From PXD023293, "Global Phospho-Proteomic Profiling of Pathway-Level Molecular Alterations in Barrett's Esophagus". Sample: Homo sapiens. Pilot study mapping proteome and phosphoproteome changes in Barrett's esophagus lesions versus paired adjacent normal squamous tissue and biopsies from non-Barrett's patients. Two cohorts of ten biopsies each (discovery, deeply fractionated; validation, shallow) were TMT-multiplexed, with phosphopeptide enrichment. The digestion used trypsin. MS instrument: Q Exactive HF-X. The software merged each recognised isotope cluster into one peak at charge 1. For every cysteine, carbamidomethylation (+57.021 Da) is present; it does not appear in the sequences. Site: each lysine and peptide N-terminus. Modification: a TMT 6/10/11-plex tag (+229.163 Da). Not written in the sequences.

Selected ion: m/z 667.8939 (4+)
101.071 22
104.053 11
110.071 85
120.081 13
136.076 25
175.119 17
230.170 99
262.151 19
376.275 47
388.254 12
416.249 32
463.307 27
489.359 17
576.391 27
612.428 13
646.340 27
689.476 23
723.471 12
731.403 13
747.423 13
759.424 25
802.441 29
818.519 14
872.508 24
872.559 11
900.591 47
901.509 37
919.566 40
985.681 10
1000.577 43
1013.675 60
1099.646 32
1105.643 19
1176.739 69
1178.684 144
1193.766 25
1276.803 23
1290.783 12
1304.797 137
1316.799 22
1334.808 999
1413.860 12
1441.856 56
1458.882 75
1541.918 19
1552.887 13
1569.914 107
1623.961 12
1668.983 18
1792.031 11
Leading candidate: KALEIYQHQVVVANILESR
Estimated confidence: 0.99
Modified residues: only the fixed ones
Formula: C115[13C]8H204N30[15N]2O33
Calculated monoisotopic mass: 2667.5478 Da
Precursor mass error: -0.5 ppm
Intensity explained: 37%
Protein: Phosphopantothenate--cysteine ligase (PPCS, Q9HAB8)
Organism: Homo sapiens
Measured neutral mass: 2667.546 Da
Residues whose order the peaks leave open: K1-E4, N14-E17
Annotation: {"101.071": "imm. Q", "110.071": "imm. H", "136.076": "imm. Y", "175.119": "y1", "230.170": "whole tag", "262.151": "y2", "731.403": "y6", "802.441": "y7", "900.591": "b4", "901.509": "y8", "985.681": "a5", "1000.577": "y9", "1013.675": "b5", "1099.646": "y10", "1176.739": "b6", "1276.803": "a7", "1304.797": "b7", "1413.860": "a8", "1441.856": "b8", "1541.918": "a9", "1552.887": "b9-17", "1569.914": "b9", "1668.983": "b10"}